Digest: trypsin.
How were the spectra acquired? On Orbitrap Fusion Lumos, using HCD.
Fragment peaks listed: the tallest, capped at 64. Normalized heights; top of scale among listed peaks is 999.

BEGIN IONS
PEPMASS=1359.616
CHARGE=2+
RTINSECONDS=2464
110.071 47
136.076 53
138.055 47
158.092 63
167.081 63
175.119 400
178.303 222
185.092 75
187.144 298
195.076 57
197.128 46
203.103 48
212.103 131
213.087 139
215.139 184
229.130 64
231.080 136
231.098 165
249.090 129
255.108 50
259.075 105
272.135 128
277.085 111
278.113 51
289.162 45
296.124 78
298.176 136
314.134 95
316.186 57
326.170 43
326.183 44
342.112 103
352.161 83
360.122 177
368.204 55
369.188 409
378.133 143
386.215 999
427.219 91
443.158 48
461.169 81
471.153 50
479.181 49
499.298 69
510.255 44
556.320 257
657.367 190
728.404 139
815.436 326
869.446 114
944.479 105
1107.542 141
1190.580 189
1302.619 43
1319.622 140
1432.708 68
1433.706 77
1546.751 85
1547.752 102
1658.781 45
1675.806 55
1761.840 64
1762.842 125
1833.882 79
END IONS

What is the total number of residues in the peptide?
The peptide is 24 residues long.

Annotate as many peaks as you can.
175.119 -> y1+; 289.162 -> y2+; 386.215 -> y3+; 499.298 -> y4+; 556.320 -> y5+; 657.367 -> y6+; 728.404 -> y7+; 815.436 -> y8+; 944.479 -> y9+; 1107.542 -> y10+; 215.139 -> b2+; 316.186 -> b3+; 158.092 -> y1-NH3+; 272.135 -> y2-NH3+; 368.204 -> y3-H2O+; 369.188 -> y3-NH3+; 1190.580 -> y11-CH4SO+; 1319.622 -> y12-CH4SO+; 1432.708 -> y13-CH4SO+; 1546.751 -> y14-CH4SO+; 1761.840 -> y16-CH4SO+; 197.128 -> b2-H2O+; 298.176 -> b3-H2O+; 427.219 -> b4-H2O+; 187.144 -> a2+; 203.103 -> int TE-CO; 212.103 -> int PN; 213.087 -> int TE-H2O; 231.080 -> int M(ox)T-H2O; 231.098 -> int TE; 249.090 -> int M(ox)T; 259.075 -> int EM(ox)-H2O; 277.085 -> int EM(ox); 360.122 -> int TEM(ox)-H2O; 378.133 -> int TEM(ox); 479.181 -> int TEM(ox)T; 136.076 -> immonium Y; 1433.706 -> y13-CH4SO+ 13C; 1547.752 -> y14-CH4SO+ 13C; 1762.842 -> y16-CH4SO+ 13C

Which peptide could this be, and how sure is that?
TLTEM(ox)TEASQNLEM(ox)YESATGIPNR - 0.99

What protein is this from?
Cryptocyanin (O3P69_003807, A0AAW0UDJ7), residues 563 to 586.

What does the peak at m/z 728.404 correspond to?
For m/z 728.404, the assignment is y7+: the last 7 residues (ATGIPNR), charge 1+.

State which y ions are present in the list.
y1, y2, y3, y4, y5, y6, y7, y8, y9 and y10.

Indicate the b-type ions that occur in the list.
b2 and b3.